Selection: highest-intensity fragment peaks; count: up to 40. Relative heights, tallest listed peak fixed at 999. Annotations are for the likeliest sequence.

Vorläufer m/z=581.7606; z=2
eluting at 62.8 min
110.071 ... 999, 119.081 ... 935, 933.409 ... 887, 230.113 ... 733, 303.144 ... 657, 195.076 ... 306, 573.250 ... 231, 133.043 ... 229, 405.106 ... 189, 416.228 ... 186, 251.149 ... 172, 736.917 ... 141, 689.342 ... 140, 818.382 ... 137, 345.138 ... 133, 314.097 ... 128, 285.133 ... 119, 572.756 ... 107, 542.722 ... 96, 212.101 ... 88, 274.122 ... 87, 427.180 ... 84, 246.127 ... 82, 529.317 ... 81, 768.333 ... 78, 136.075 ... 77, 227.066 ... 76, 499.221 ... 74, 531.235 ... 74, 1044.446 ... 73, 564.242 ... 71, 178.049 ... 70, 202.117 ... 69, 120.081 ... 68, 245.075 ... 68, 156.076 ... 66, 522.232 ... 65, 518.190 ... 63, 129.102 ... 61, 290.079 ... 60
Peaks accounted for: 303.144 [y2]; 416.228 [y3]; 689.342 [y5]; 818.382 [y6]; 933.409 [y7]; 531.235 [y8^2+]; 230.113 [b2]; 345.138 [b3]; 499.221 [b8^2+]; 285.133 [y2-H2O]; 1044.446 [y8-NH3]; 522.232 [y8-H2O^2+]; 212.101 [b2-H2O]; 202.117 [a2]; 572.756 [parent-H2O^2+]; 573.250 [parent-NH3^2+]; 227.066 [internal-DE-H2O]; 245.075 [internal-DE]; 246.127 [internal-C(cam)I-CO]; 251.149 [internal-LH]; 274.122 [internal-C(cam)I]; 290.079 [internal-EC(cam)]; 405.106 [internal-DEC(cam)]; 518.190 [internal-DEC(cam)I]; 110.071 [H immonium]; 120.081 [F immonium]; 133.043 [C(cam) immonium]
Suggested sequence: TQDEC(cam)ILHF (99%)
Modified residues: carbamidomethylation on C5
Calculated monoisotopic mass: 1161.5125 Da
Explained intensity: 73%
Bond coverage: 7 of 8
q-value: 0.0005
Neutral mass: 1161.507 Da

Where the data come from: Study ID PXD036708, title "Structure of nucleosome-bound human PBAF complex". The biological source of the sample is Homo sapiens. Structural study of the recombinant 13-subunit human PBAF chromatin remodeling complex bound to an in vitro acetylated nucleosome in the ADP-BeF3 state. Cross-linking mass spectrometry of the PBAF-nucleosome complex supported cryo-EM model building; the three runs are repeat injections of one cross-linked sample. Sample conditions: strain: Expi293F; material: purified recombinant PBAF complex bound to acetylated nucleosome; treatment: DSS cross-linking with ADP-BeF3. The digest was prepared with trypsin. MS instrument: Q Exactive | fragmentation: HCD.